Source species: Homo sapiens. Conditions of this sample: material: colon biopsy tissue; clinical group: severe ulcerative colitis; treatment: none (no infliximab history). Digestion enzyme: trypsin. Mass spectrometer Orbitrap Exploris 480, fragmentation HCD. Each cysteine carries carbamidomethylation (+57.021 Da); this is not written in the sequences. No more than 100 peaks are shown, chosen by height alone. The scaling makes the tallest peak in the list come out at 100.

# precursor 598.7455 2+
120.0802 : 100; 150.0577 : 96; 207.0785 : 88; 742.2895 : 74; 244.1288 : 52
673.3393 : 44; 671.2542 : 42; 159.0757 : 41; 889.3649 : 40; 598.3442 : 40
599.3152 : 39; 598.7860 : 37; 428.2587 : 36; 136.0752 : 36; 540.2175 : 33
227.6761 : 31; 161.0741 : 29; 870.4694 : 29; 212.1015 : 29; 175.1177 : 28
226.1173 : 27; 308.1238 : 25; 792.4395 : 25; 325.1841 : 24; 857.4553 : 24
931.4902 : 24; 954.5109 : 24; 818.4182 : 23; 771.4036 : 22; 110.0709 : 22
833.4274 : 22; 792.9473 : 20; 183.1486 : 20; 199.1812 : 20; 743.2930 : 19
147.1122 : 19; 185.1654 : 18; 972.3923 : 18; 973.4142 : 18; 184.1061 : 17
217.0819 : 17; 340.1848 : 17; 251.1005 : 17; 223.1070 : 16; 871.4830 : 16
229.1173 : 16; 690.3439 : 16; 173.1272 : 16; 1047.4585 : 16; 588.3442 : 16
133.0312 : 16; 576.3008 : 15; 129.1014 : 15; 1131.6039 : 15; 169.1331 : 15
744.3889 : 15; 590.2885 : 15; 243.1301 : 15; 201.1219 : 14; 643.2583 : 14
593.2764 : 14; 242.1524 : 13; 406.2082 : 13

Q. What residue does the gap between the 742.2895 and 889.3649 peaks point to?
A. Observed difference: 147.0754. Matching residue: phenylalanine (F). Residue mass: 147.0684.

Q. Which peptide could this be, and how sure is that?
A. TDWHMAFTGM
Confidence: very strong, 99%
Runners-up: none in contention

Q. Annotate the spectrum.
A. imm. H at 110.07; imm. F at 120.08; y1 at 150.06; y2 at 207.08; b2 at 217.08; y3 at 308.12; b4 at 540.22; a5 at 643.26; b5 at 671.25; b6 at 742.29; b6 13C at 743.29; b7 at 889.36; b8-H2O at 972.39

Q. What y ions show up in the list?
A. y1, y2 and y3.